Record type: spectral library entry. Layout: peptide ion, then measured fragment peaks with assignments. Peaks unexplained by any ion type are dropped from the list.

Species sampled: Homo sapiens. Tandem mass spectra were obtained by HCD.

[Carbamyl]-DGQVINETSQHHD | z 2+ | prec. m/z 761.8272
101.071 5 imm(Q)
102.055 9 imm(E)
110.071 5 imm(H)
159.039 27 b1
186.087 32 int. GQ
216.061 6 b2
271.102 7 y2
285.155 7 int. GQV
326.108 37 b3-H2O
327.093 8 b3-NH3
344.119 100 b3
408.162 27 y3
415.193 6 a4
425.176 10 b4-H2O
443.188 82 b4
540.736 8 y9^2
590.272 19 y10^2
623.251 8 y5
674.299 7 y12-NH3^2
682.808 25 y12^2
724.303 26 y6
753.314 18 prec-NH3^2
753.812 23 prec-NH3^2 isotope
853.338 20 y7
950.356 8 y8-NH3
967.384 83 y8
1080.466 96 y9
1179.541 30 y10
P(correct): 0.99

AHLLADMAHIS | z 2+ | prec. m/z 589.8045
110.072 45 imm(H)
181.109 14 a2
209.104 100 b2
219.135 3 y2
223.156 7 int. HL-CO
251.151 12 int. HL
304.177 5 b3-H2O
322.188 53 b3
340.145 4 int. MAH
356.193 14 y3
407.278 1 a4
427.231 4 y4
435.272 7 b4
455.172 3 int. DMAH
471.736 1 b9-H2O^2
480.741 24 b9^2
506.308 3 b5
537.284 3 b10^2
554.288 6 y10^2
558.267 4 y5
621.337 7 b6
673.298 4 y6
724.382 9 a7
744.335 9 y7
752.377 34 b7
795.422 3 a8
823.414 27 b8
839.404 2 y8-H2O
857.420 17 y8
960.467 4 b9
970.505 18 y9
P(correct): 0.99

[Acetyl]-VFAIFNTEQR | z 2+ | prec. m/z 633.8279
120.081 77 imm(F)
158.092 4 y1-NH3
175.119 13 y1
191.117 2 int. FA-CO
216.097 3 int. NT
219.113 3 int. FA
261.159 6 a2
262.118 3 int. FN
271.144 4 b2-H2O
286.150 6 y2-NH3
289.154 100 b2
303.177 18 y2
332.196 4 a3
342.179 2 b3-H2O
360.191 51 b3
363.165 2 int. FNT
389.179 2 y6-NH3^2
414.206 2 y3-H2O
432.217 5 y3
473.274 5 b4
515.255 2 y4-H2O
516.240 2 y4-NH3
533.266 10 y4
629.301 5 y5-H2O
630.284 8 y5-NH3
647.309 36 y5
776.367 10 y6-H2O
777.352 11 y6-NH3
794.378 82 y6
889.450 4 y7-H2O
890.438 4 y7-NH3
907.462 38 y7
978.499 17 y8
P(correct): 0.99